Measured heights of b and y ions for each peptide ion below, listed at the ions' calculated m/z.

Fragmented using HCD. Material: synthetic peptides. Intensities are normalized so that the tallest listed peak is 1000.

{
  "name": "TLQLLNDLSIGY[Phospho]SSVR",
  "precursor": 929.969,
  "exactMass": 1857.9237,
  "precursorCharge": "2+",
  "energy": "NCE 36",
  "mz": [175.119,215.139,343.198,456.282,691.281,748.303,861.387,948.419,1061.503,1176.530,1290.573,1403.657,1516.741],
  "intensity": [570,470,730,120,100,760,350,1000,760,330,540,370,100],
  "ion": ["y1","b2","b3","b4","y5","y6","y7","y8","y9","y10","y11","y12","y13"]
}

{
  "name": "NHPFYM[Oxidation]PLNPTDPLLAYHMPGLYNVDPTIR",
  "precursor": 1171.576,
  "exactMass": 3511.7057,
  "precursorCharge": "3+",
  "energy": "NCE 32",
  "mz": [175.119,252.109,349.162,486.303,659.294,688.356,722.322,756.885,806.329,814.442,827.390,873.935,930.477,977.505,1016.466,1035.546,1069.512,1130.509,1135.032,1192.109,1244.663,1249.131,1354.199,1375.704,1427.717,1443.636,1512.763,1675.826,1859.947],
  "intensity": [128,564,51,1000,77,51,51,51,154,77,128,51,51,77,51,256,77,128,51,103,769,51,128,179,51,128,103,103,26],
  "ion": ["y1","b2","b3","y4","b5","y12^2+","b12^2+","y13^2+","b6","y7","b14^2+","y15^2+","y16^2+","y8","b8","y18^2+","b18^2+","b9","b19^2+","y21^2+","y11","y22^2+","y24^2+","y12","y25^2+","b12","y13","y14","y16"]
}

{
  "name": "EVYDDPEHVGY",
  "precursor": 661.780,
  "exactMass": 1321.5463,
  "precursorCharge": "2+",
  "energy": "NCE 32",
  "mz": [182.081,229.118,239.103,338.171,351.166,408.680,475.230,493.199,547.725,701.325,816.352,931.379,985.390,1094.443],
  "intensity": [180,390,140,40,50,20,500,10,30,1000,330,400,20,400],
  "ion": ["y1","b2","y2","y3","y6^2+","y7^2+","y4","b8^2+","y9^2+","y6","y7","y8","b8","y9"]
}

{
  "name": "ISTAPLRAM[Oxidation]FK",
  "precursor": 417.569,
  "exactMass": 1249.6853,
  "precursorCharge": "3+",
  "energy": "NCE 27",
  "mz": [147.113,201.123,294.181,439.749,475.268,525.792,569.308,781.439,878.492,949.529],
  "intensity": [40,80,30,380,180,360,1000,10,110,20],
  "ion": ["y1","b2","y2","y7^2+","y8^2+","y9^2+","y10^2+","y6","y7","y8"]
}

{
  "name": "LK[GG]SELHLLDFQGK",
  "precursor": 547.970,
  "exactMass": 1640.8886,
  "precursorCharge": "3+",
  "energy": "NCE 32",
  "mz": [147.113,204.134,332.193,356.229,411.727,443.261,468.269,479.261,535.803,572.304,582.325,594.288,643.841,655.859,685.388,707.372,719.888,764.910,820.456,822.447,935.531,957.515,1070.599,1163.642,1199.642,1286.674],
  "intensity": [120,370,110,100,460,40,110,690,170,90,230,350,1000,60,310,720,50,400,600,180,60,150,50,40,30,50],
  "ion": ["y1","y2","y3","b2","b6^2+","b3","b7^2+","y4","y9^2+","b4","b9^2+","y5","y11^2+","b10^2+","b5","y6","b11^2+","y12^2+","y7","b6","b7","y8","y9","b9","y10","y11"]
}

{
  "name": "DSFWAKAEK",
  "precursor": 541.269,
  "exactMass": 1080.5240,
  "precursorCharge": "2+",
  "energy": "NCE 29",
  "mz": [147.113,203.066,276.155,347.193,350.135,366.706,440.240,475.287,483.756,536.214,546.325,607.251,732.404,879.472,935.426],
  "intensity": [420,260,70,130,130,60,720,140,320,150,720,60,1000,390,140],
  "ion": ["y1","b2","y2","y3","b3","y6^2+","y7^2+","y4","y8^2+","b4","y5","b5","y6","y7","b8"]
}

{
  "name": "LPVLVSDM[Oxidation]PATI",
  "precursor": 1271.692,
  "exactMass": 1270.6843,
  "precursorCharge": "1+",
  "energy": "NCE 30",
  "mz": [211.144,233.150,310.213,401.239,423.297,522.365,548.275,609.397,724.424,871.459,1039.549],
  "intensity": [70,140,1000,590,650,510,130,120,580,420,60],
  "ion": ["b2","y2","b3","y4","b4","b5","y5","b6","b7","b8","b10"]
}

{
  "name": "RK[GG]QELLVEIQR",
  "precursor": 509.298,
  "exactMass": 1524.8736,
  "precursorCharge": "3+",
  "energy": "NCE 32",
  "mz": [175.119,208.634,264.156,303.178,322.690,328.677,385.219,399.246,416.262,441.761,491.296,527.305,545.304,644.373,656.347,757.457,769.432,870.541,882.516,981.584,999.583],
  "intensity": [110,10,30,70,30,50,150,60,320,70,10,110,800,1000,330,480,370,40,200,20,10],
  "ion": ["y1","y3^2+","b3^2+","y2","y5^2+","b4^2+","b5^2+","b2","y3","b6^2+","b7^2+","b3","y4","y5","b4","y6","b5","y7","b6","b7","y8"]
}

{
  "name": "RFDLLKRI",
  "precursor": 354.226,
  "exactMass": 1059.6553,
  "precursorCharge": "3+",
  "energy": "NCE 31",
  "mz": [265.195,288.203,304.177,321.737,416.298,419.204,529.382,532.288,642.466,645.372,757.493],
  "intensity": [50,80,110,20,600,1000,270,220,20,10,10],
  "ion": ["y4^2+","y2","b2","y5^2+","y3","b3","y4","b4","y5","b5","y6"]
}

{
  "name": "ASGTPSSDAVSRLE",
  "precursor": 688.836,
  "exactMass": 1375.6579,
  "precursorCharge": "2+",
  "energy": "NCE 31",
  "mz": [148.060,159.076,216.098,261.145,317.146,417.246,504.278,530.767,558.768,581.291,603.346,653.318,674.383,789.410,876.442,963.474,1060.527,1116.528,1161.575,1218.596],
  "intensity": [60,150,30,20,280,30,160,960,20,70,80,10,130,110,160,160,1000,10,10,40],
  "ion": ["y1","b2","b3","y2","b4","y3","y4","y10^2+","b12^2+","y11^2+","y5","y13^2+","y6","y7","y8","y9","y10","b12","y11","y12"]
}

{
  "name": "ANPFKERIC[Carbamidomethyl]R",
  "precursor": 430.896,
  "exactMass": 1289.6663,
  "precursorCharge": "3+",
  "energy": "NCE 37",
  "mz": [175.119,302.671,335.150,367.192,431.240,448.234,504.774,604.335,610.322,733.377],
  "intensity": [480,250,210,190,90,260,220,60,1000,30],
  "ion": ["y1","y4^2+","y2","y5^2+","y6^2+","y3","y7^2+","y4","y9^2+","y5"]
}

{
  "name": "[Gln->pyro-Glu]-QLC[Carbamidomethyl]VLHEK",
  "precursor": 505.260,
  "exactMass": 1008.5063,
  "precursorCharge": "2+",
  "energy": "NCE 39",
  "mz": [147.113,225.123,276.155,385.154,393.202,413.214,449.744,484.222,526.298,597.307,625.367,734.365,785.397],
  "intensity": [140,240,350,1000,200,910,10,100,660,10,310,20,210],
  "ion": ["y1","b2","y2","b3","y6^2+","y3","y7^2+","b4","y4","b5","y5","b6","y6"]
}

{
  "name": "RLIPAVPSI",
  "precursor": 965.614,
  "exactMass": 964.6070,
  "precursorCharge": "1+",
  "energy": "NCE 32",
  "mz": [219.134,270.192,316.187,383.277,415.255,551.366,583.345,650.435,834.520],
  "intensity": [120,160,1000,430,120,300,370,600,190],
  "ion": ["y2","b2","y3","b3","y4","b5","y6","b6","b8"]
}